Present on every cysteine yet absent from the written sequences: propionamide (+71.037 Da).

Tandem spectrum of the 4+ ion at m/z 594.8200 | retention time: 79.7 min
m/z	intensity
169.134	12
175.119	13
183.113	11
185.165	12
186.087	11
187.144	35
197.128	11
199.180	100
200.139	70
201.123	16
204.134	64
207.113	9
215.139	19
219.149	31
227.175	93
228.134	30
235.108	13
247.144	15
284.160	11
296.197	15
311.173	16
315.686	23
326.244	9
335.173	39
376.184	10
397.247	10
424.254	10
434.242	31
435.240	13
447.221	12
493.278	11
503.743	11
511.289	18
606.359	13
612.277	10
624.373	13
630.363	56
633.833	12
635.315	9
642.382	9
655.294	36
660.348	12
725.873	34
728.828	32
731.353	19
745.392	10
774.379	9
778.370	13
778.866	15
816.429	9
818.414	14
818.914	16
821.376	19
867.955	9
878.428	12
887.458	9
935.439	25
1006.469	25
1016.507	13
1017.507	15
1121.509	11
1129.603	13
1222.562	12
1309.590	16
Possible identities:
1. NITLSLVANPSHLEAADPVVMGK, 0.99
Modifications: none; Backbone bonds with an ion: 14 of 22; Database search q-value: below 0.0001; Stretches of unproven order: N1-I2, T3-L6, A8-N9, P10-S11, P18-V19, G22-K23
Matched peaks:
169.134	12	none
175.119	13	none
183.113	11	none
185.165	12	none
186.087	11	none
187.144	35	none
197.128	11	none
199.180	100	none
200.139	70	a(2)
201.123	16	none
204.134	64	y(2)
207.113	9	none
215.139	19	none
219.149	31	none
227.175	93	none
228.134	30	b(2)
235.108	13	none
247.144	15	none
284.160	11	none
296.197	15	internal-PVV
311.173	16	b(3)-H2O
315.686	23	y(6)++
326.244	9	none
335.173	39	y(3)
376.184	10	none
397.247	10	none
424.254	10	b(4)-H2O
434.242	31	y(4)
435.240	13	none
447.221	12	none
493.278	11	none
503.743	11	none
511.289	18	b(5)-H2O
606.359	13	none
612.277	10	none
624.373	13	b(6)-H2O
630.363	56	y(6)
633.833	12	y(12)++
635.315	9	internal-PSHLEA
642.382	9	b(6)
655.294	36	none
660.348	12	none
725.873	34	y(14)++
728.828	32	none
731.353	19	none
745.392	10	y(7)
774.379	9	y(15)-NH3++
778.370	13	none
778.866	15	none
816.429	9	y(8)
818.414	14	y(16)++
818.914	16	y(16)++ isotope
821.376	19	none
867.955	9	y(17)++
878.428	12	none
887.458	9	y(9)
935.439	25	none
1006.469	25	none
1016.507	13	y(10)
1017.507	15	y(10) isotope
1121.509	11	none
1129.603	13	y(11)
1222.562	12	none
1309.590	16	none
Likely co-fragmented peptide: LLVFSTDAGFHFAGDGK [z=3] - b(2) 227.175, b(3) 326.244, y(4) 376.184, y(5) 447.221, y(7) 731.353, y(9) 935.439, y(10) 1006.469, y(11) 1121.509

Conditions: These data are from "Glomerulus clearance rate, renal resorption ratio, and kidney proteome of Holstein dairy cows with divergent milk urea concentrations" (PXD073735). The biological material was derived from Bos taurus. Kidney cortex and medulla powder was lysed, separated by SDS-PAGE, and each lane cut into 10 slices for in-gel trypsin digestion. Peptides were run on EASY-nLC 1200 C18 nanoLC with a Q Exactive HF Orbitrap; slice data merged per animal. Conditions of this sample: strain: German Holstein; material: kidney cortex and medulla; medium: total mixed ration, 15% crude protein. Proteins were subjected to digestion with trypsin. The instrument in this experiment was Q Exactive HF.